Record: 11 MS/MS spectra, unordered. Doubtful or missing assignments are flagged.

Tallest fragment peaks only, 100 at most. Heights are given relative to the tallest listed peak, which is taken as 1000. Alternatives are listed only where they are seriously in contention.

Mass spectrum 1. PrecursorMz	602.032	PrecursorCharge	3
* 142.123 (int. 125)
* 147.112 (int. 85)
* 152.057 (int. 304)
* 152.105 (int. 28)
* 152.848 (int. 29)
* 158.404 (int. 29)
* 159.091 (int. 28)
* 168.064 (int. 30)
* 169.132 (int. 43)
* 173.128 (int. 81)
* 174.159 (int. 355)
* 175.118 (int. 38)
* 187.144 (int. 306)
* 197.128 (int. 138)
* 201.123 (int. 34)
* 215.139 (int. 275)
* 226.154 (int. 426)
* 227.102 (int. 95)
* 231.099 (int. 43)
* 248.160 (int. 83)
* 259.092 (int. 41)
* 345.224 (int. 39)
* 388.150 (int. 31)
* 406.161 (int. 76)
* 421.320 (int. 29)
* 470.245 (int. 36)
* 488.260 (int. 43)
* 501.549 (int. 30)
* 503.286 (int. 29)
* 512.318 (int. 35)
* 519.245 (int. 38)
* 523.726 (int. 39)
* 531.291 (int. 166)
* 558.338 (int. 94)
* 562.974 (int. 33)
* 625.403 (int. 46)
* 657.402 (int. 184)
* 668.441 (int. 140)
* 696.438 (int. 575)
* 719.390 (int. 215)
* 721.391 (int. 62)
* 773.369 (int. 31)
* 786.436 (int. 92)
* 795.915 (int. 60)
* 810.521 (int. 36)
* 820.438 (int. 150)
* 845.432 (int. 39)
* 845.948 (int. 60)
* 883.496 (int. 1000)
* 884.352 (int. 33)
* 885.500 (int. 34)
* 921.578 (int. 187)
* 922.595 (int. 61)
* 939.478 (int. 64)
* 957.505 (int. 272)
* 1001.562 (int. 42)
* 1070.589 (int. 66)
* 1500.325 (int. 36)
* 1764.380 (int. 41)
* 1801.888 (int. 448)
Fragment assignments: 175.118 [y1 +R], 558.338 [y5], 657.402 [y6 +V], 786.436 [y7 +E], 883.496 [y8 +P], 512.318 [b4], 625.403 [b5 +L], 696.438 [b6 +A], 921.578 [b8 +PK], 668.441 [a6]
Interpretation: RLLELAPKPEVAAQIR
Probability correct: 99%
Mods: none | Chemical formula: C81H142N24O22 | Protein: Coatomer subunit alpha (copa-1, Q9N4H7) | Location: 1136-1151 | Taxon: Caenorhabditis elegans | Neutral mass: 1803.074 Da | Stretches of unproven order: R1-E4, P7-K8, A12-I15

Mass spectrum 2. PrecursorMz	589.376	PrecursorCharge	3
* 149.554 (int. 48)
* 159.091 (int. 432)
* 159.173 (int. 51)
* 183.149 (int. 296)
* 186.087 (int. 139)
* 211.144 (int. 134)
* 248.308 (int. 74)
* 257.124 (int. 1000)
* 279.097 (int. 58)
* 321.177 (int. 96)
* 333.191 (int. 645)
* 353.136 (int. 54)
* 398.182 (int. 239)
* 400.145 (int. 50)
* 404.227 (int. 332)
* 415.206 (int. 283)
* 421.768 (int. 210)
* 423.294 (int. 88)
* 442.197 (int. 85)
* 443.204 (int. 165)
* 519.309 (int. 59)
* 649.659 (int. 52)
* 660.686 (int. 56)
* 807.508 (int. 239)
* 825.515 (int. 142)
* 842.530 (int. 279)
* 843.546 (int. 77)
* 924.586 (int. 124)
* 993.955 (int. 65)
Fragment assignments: 321.177 [y3 +SSK], 519.309 [y5 +VV], 842.530 [y8 +PLI], 421.768 [y8++], 825.515 [b7], 924.586 [b8 +V], 807.508 [b7-H2O], 423.294 [int VPLI]
Interpretation: LREILLSVPLIVVSSK
Probability correct: 90%
Mods: none | Chemical formula: C82H148N20O22 | Protein: Coatomer subunit alpha (copa-1, Q9N4H7) | Location: 1038-1053 | Taxon: Caenorhabditis elegans | Neutral mass: 1765.106 Da | Stretches of unproven order: L1-S7, P9-I11, S14-K16

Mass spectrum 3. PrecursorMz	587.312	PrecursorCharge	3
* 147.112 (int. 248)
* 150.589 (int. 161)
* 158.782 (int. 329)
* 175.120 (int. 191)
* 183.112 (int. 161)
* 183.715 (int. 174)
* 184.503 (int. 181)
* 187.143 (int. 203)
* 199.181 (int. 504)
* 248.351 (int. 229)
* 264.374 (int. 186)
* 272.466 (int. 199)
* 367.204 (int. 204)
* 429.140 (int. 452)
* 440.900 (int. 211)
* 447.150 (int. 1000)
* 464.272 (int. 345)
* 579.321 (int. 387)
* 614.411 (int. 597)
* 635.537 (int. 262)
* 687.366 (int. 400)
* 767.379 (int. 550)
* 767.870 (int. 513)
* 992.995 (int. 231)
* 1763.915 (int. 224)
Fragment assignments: 175.120 [y1 +R], 614.411 [y5], 464.272 [y8++ +PTD], 579.321 [y10++ +VM], 687.366 [y12++ +TD], 767.379 [y13++ +C[+57.0215]], 199.181 [a2]
Interpretation: LLC[+57.0215]TDVMPTDGLIRR
Probability correct: 90%
Mods: carbamidomethylation on C3 | Chemical formula: C74H130N22O23S2 | Neutral mass: 1758.914 Da | Stretches of unproven order: T4-D5, V6-M7, P8-D10, G11-R14

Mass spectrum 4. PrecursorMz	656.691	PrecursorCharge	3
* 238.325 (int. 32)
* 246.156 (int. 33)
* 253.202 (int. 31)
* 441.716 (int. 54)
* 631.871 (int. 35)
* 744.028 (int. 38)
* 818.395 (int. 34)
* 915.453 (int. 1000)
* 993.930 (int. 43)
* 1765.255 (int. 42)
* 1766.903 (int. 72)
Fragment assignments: 246.156 [y2 +AR], 818.395 [y7], 915.453 [y8 +P]
Interpretation: QLLSWIVNVPSEEQVAR
Probability correct: 60%
Neutral mass: 1967.051 Da

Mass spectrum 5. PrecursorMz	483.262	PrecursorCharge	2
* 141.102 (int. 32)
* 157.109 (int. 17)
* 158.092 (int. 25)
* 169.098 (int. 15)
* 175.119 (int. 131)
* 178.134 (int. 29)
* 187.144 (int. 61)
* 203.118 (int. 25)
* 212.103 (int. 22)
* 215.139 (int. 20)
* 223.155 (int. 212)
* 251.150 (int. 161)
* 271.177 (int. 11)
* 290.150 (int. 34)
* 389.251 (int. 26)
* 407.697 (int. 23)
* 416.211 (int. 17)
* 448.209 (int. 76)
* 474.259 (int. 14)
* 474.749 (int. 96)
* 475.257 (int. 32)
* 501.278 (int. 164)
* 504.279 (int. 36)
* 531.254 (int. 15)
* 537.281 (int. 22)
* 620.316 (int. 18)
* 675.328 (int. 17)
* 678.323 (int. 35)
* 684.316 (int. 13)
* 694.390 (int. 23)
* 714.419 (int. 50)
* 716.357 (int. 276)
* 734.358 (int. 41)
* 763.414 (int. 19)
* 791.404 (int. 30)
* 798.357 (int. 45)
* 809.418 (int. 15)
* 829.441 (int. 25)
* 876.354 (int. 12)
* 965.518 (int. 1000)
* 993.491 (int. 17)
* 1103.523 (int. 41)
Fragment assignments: 175.119 [y1 +R], 694.390 [y6], 809.418 [y7 +D], 531.254 [b5], 678.323 [b6 +F], 791.404 [b7 +L], 157.109 [y1-H2O], 158.092 [y1-NH3], 271.177 [y2-NH3], 763.414 [a7], 474.259 [prec-H2O++], 474.749 [prec-NH3++], 965.518 [prec]
Interpretation: RDASTFLR
Probability correct: 90%
Mods: none | Chemical formula: C41H68N14O13 | Protein: DNA-directed RNA polymerase II subunit RPB2 (rpb-2, Q10578) | Location: 896-903 | Taxon: Caenorhabditis elegans | Neutral mass: 964.509 Da | Stretches of unproven order: A3-T5

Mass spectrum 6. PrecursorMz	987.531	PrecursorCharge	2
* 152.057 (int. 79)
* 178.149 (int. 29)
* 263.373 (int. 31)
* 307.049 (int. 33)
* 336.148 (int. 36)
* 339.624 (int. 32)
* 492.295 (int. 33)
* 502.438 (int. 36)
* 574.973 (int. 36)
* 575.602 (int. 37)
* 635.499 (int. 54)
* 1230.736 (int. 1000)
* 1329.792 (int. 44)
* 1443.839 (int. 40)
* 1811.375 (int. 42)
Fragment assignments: 1230.736 [y12], 1329.792 [y13 +V], 1443.839 [y14 +N]
Interpretation: ASQDENVPAAVLLSTFIAK
Probability correct: 60%
Neutral mass: 1973.047 Da

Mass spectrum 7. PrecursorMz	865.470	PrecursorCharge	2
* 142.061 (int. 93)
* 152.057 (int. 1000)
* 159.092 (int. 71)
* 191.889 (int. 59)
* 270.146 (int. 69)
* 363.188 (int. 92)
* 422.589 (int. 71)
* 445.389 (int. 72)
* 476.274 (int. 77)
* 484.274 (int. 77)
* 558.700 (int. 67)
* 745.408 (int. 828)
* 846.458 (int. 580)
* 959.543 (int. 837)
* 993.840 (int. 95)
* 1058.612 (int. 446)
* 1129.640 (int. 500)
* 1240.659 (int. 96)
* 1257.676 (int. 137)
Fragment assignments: 363.188 [y3 +TDK], 476.274 [y4 +I], 745.408 [y7 +PTA], 846.458 [y8 +T], 959.543 [y9 +L], 1058.612 [y10 +V], 1129.640 [y11 +A], 270.146 [b3-H2O], 484.274 [int PTAIT]
Interpretation: LSSGQQAVLTPTAITDK
Probability correct: 90%
Mods: none | Chemical formula: C74H128N20O27 | Protein: rRNA biogenesis protein RRP5 (let-716, Q18038) | Location: 1213-1229 | Taxon: Caenorhabditis elegans | Neutral mass: 1728.925 Da | Stretches of unproven order: L1-Q6, P11-A13, T15-K17

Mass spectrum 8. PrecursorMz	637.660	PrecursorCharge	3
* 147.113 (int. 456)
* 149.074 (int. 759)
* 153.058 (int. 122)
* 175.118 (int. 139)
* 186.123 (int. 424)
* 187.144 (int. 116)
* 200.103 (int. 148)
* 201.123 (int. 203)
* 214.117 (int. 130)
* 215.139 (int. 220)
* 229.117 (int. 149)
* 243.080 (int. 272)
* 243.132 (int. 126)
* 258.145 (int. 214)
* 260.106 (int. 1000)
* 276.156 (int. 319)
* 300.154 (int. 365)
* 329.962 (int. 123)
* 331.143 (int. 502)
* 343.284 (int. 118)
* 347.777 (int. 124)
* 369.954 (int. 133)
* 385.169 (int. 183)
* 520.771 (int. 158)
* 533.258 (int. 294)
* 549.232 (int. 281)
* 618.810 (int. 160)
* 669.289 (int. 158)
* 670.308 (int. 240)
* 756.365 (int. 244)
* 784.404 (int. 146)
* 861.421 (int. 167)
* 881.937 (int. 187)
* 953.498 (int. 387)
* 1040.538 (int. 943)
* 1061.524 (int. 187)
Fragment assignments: 147.113 [y1 +K], 276.156 [y2 +E], 533.258 [y5 +AAD], 670.308 [y6 +H], 953.498 [y9 +GIL], 1040.538 [y10 +S], 520.771 [y10++], 260.106 [b2 +MQ], 331.143 [b3 +A], 258.145 [y2-H2O], 243.080 [b2-NH3], 200.103 [int QA], 201.123 [int LD-CO], 229.117 [int LD], 300.154 [int ALD]
Interpretation: MQAALDLQSGILHAADEK
Probability correct: 90%
Mods: none | Chemical formula: C81H135N23O28S | Protein: Probable 26S proteasome regulatory subunit rpn-6.1 (rpn-6.1, Q20938) | Location: 221-238 | Taxon: Caenorhabditis elegans | Neutral mass: 1909.958 Da | Stretches of unproven order: M1-Q2, A4-Q8, G10-L12, A14-D16

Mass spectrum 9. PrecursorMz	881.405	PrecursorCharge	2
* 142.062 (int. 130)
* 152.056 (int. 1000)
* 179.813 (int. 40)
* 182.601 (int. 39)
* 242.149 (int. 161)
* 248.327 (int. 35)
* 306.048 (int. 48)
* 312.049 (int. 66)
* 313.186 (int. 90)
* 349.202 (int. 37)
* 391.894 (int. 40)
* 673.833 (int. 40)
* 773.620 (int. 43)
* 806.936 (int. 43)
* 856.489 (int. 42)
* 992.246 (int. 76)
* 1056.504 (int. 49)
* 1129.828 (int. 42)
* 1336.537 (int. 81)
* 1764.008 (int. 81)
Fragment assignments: 1336.537 [y10], 242.149 [b3 +AAV], 313.186 [b4 +A]
Interpretation: AAVAIDDC[+57.0215]QFHQC[+57.0215]VK
Probability correct: 60%
Neutral mass: 1760.795 Da

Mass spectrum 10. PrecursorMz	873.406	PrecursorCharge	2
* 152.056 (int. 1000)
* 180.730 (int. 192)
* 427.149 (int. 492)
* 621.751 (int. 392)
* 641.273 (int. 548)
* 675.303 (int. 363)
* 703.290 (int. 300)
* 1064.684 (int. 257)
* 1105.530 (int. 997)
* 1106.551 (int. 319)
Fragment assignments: 1105.530 [y10], 427.149 [b4], 641.273 [b6 +LT]
Interpretation: [-17.0265]-QEADLTPEMIASGSWK
Probability correct: 60%
Neutral mass: 1744.797 Da

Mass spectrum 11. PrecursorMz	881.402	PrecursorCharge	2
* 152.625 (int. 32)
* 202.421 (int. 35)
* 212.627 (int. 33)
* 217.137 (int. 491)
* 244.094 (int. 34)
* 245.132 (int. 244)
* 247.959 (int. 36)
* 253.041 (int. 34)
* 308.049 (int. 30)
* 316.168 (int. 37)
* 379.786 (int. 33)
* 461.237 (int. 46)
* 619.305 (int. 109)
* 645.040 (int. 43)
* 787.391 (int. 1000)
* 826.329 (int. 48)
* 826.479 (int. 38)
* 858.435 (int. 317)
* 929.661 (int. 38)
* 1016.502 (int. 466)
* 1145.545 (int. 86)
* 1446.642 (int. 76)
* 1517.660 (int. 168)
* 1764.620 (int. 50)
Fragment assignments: 461.237 [y4], 619.305 [y6 +GT], 787.391 [y8 +PA], 858.435 [y9 +A], 1016.502 [y11 +GT], 1145.545 [y12 +E], 1446.642 [y15 +GDE], 1517.660 [y16 +A], 245.132 [b2 +ML], 316.168 [b3 +A], 217.137 [a2], 244.094 [int AGD]
Interpretation: MLAGDEEGTAPAGTNAEK
Probability correct: 90%
Mods: none | Chemical formula: C71H116N20O30S | Protein: RNA helicase (sacy-1, Q9N5K1) | Location: 574-591 | Taxon: Caenorhabditis elegans | Neutral mass: 1760.789 Da | Stretches of unproven order: M1-L2, G4-E6, G8-T9, P11-A12, G13-T14, N15-K18

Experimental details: Sample organism: Caenorhabditis elegans. Proteins were cut into peptides with trypsin. Data acquired on Q Exactive. Processing: isotope clusters collapsed and converted to charge 1; other peaks left as measured.